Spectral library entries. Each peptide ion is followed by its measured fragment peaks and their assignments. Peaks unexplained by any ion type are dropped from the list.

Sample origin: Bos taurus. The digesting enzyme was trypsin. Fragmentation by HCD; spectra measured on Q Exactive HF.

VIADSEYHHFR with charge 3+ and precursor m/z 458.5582
110.0713	27	immonium H
120.0812	10	immonium F
136.0758	13	immonium Y
159.0766	12	internal-AD-CO
175.1188	100	y1
185.1647	100	a2
187.0711	22	internal-AD
213.1593	19	b2
274.1051	9	internal-ADS
285.1338	17	internal-HF
298.6560	19	y4++
322.1873	32	y2
380.1872	15	y5++
442.2187	32	y3-NH3
488.2239	29	y7++
545.7388	16	y8++
581.2563	39	y9++
596.3036	49	y4
759.3665	37	y5
888.4114	10	y6
975.4458	21	y7
1090.4667	13	y8
How sure: 0.99

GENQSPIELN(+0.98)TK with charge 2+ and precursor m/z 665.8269
129.1024	73	y1-H2O
147.1131	58	y1
159.0774	46	a2
187.0717	59	b2
248.1622	62	y2
363.1865	35	y3
476.2706	29	y4
605.3120	30	y5
815.4482	100	y7
902.4824	63	y8
How sure: 0.99

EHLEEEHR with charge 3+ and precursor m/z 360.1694
110.0716	74	immonium H
156.5932	20	y2++
175.1193	100	y1
212.1080	27	y3-H2O++
249.0993	78	b2-H2O
267.1093	26	b2
312.1785	67	y2
317.1534	19	y7+++
341.1526	25	y5-H2O++
354.1679	14	precursor-H2O+++
362.1835	20	b3-H2O
441.2214	21	y3
570.2637	29	y4
699.3018	25	y5
How sure: 0.99

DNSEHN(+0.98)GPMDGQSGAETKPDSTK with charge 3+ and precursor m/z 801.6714
110.0705	19	immonium H
129.1013	23	y1-H2O
147.1119	20	y1
230.1512	14	y2-H2O
335.1887	22	y3
517.2599	28	y10++
547.2706	100	y5
583.2103	32	b5
675.3596	22	y6
698.2274	26	b6
755.2567	29	b7
776.4094	35	y7
905.4532	36	y8
976.4866	32	y9
983.3458	31	b9
1033.5193	55	y10
1098.3761	24	b10
1102.5320	15	y11-H2O
1120.5513	61	y11
1155.3984	26	b11
1283.4558	18	b12
How sure: 0.90
Runners-up: DN(+0.98)SEHNGPMDGQSGAETKPDSTK 0.05

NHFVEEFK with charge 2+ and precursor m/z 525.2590
110.0713	36	immonium H
120.0809	40	immonium F
129.1023	100	y1-H2O
130.0862	24	y1-NH3
147.1128	50	y1
235.0824	54	b2-NH3
252.1091	65	b2
294.1811	65	y2
399.1769	22	b3
405.2107	18	y3-H2O
423.2233	17	y3
468.2334	17	y7++
552.2645	15	y4
651.3304	19	y5
798.4021	38	y6
How sure: 0.99